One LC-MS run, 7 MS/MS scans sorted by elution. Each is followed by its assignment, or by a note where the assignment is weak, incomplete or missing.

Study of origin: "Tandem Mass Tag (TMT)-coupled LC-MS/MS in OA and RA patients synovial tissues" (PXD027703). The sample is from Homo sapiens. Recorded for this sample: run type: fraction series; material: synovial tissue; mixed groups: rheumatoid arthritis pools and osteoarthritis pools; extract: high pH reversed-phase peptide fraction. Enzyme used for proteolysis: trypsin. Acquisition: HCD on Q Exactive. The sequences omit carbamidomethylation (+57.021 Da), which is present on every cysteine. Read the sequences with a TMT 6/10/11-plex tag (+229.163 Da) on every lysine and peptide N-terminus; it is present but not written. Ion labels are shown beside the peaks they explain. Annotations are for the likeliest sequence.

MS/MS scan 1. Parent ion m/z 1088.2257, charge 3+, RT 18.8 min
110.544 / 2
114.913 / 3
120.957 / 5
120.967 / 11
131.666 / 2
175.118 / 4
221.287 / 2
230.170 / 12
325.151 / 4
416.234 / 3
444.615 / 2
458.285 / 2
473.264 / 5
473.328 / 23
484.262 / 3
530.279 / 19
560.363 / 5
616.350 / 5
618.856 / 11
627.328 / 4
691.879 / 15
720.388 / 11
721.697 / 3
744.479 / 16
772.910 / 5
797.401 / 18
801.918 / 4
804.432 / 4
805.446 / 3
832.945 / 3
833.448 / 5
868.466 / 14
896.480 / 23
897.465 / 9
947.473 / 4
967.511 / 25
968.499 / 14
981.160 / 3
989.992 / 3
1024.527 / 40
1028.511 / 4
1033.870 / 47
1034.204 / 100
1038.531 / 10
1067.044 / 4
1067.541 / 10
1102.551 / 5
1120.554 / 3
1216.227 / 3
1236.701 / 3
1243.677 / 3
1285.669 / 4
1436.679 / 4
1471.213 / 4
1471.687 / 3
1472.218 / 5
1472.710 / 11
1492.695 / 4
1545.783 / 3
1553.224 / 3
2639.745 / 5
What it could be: unknown

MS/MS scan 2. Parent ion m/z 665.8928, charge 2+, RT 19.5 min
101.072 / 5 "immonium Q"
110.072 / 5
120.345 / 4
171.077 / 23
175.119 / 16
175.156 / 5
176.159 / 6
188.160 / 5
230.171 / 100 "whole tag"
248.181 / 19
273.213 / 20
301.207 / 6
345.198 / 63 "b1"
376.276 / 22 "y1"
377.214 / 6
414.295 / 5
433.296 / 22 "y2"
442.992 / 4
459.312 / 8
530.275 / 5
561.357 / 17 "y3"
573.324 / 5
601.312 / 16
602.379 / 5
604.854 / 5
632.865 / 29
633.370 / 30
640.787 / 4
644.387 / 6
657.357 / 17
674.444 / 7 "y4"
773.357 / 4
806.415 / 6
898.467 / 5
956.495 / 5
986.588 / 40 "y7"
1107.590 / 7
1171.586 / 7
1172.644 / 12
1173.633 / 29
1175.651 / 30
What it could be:
1) DPTNLQGK | toss-up
2) DPTNIQGK | toss-up

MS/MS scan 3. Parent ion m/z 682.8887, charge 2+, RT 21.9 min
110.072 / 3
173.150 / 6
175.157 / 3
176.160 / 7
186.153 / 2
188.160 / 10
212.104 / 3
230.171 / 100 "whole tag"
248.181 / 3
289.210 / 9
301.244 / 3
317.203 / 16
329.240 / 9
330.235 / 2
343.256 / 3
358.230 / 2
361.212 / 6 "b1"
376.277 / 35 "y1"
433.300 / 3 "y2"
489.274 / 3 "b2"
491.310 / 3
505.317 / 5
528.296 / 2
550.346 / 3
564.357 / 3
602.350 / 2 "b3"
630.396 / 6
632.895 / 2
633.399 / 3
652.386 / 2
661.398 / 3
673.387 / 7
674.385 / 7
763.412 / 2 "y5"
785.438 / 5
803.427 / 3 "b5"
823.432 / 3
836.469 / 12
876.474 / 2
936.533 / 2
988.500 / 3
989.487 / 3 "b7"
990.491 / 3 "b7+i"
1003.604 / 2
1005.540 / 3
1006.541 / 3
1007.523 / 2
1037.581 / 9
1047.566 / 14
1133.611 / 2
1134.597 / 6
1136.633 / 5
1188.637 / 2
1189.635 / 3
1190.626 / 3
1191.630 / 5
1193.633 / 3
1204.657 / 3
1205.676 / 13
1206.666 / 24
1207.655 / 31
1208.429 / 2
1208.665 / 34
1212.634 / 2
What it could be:
1) MQLNSEGK | likely
2) SPNPSFEK as its M+1 isotope | long shot

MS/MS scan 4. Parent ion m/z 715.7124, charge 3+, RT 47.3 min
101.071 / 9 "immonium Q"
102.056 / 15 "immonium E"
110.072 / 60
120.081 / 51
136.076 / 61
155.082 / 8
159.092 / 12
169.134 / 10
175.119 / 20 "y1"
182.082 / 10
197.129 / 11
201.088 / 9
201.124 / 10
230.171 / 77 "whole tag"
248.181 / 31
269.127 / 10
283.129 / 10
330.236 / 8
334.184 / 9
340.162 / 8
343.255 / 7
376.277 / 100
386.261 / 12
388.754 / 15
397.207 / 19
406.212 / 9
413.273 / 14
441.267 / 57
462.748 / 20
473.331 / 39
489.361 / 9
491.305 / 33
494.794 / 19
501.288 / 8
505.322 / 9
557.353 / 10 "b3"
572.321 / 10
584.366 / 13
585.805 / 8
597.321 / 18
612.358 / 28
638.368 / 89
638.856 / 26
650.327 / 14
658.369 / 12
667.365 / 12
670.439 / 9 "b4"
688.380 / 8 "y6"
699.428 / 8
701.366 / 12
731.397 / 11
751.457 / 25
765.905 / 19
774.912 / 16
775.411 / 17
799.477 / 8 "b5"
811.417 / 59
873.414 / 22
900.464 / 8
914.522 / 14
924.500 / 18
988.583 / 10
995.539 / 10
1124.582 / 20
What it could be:
1) VDILENQAMDVSNQLAR | long shot

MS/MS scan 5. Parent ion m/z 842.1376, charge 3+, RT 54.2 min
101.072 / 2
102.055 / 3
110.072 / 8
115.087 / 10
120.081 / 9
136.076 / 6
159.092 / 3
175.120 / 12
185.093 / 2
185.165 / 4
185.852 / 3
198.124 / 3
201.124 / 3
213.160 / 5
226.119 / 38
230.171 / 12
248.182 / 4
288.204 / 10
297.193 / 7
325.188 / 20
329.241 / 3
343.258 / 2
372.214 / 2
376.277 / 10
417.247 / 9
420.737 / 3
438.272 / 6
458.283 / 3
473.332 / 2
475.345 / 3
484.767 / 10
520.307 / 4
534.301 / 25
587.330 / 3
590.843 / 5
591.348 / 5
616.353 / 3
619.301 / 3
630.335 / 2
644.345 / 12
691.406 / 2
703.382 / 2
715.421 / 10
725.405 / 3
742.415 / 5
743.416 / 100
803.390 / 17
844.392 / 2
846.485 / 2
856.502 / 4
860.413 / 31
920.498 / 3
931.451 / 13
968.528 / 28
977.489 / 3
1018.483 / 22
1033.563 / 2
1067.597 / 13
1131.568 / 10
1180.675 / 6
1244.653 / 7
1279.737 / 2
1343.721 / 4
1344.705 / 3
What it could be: none found

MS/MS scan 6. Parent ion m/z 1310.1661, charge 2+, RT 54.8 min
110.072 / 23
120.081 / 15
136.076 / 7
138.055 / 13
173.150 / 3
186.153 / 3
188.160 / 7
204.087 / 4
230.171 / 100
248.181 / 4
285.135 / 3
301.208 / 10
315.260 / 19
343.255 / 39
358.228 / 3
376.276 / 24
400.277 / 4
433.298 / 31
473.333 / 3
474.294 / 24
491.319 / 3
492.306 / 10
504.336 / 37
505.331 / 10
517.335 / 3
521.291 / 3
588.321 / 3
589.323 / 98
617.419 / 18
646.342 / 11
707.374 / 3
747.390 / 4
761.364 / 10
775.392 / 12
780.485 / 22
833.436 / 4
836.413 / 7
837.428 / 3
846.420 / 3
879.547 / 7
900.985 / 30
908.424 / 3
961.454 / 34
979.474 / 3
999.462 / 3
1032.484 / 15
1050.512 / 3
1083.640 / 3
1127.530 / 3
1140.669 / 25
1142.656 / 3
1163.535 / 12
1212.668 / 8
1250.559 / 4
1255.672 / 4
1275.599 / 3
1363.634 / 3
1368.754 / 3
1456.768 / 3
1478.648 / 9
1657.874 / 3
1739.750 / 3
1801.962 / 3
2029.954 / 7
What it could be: not identified

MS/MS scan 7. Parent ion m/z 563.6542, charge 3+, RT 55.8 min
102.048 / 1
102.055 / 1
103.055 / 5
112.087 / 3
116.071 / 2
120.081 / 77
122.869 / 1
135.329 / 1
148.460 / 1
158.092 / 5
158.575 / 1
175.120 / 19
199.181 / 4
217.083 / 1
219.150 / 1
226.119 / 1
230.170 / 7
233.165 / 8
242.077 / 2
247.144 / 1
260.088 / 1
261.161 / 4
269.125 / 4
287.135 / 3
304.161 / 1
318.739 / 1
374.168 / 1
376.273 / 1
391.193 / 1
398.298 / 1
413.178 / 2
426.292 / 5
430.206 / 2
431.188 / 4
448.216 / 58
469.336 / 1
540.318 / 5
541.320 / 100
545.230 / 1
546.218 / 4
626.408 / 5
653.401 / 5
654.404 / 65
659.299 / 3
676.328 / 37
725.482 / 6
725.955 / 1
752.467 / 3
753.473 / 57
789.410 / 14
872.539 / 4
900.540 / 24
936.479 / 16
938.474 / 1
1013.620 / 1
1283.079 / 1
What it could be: unassigned